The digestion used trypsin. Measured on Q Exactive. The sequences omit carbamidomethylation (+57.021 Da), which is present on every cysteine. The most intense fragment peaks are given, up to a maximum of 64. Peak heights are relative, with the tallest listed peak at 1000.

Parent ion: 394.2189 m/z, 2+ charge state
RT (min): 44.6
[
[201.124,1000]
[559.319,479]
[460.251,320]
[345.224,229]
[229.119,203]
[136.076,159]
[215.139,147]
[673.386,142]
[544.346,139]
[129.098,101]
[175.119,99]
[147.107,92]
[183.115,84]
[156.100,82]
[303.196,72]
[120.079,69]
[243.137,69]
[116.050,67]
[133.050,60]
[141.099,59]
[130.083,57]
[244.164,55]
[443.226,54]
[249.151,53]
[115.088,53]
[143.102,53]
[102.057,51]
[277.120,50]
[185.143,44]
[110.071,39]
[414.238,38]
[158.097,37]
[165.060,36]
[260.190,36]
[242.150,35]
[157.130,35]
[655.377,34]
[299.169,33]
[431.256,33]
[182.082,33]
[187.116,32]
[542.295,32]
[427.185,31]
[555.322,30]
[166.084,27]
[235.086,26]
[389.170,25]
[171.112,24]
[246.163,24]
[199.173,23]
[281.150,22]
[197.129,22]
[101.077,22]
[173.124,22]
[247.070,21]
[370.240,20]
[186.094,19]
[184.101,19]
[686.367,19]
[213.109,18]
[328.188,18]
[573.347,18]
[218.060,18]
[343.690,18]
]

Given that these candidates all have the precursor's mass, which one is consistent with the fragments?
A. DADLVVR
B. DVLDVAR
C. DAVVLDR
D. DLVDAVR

D (DLVDAVR). b and y ions with a match: 1 for A, 4 for B, 1 for C and 6 for D.

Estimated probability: 0.85
Ion assignments:
  175.12 y1+
  345.22 y3+
  460.25 y4+
  559.32 y5+
  229.12 b2+
  328.19 b3+
  443.23 y4-NH3+
  542.30 y5-NH3+
  655.38 y6-NH3+
  201.12 a2+
  171.11 internal AV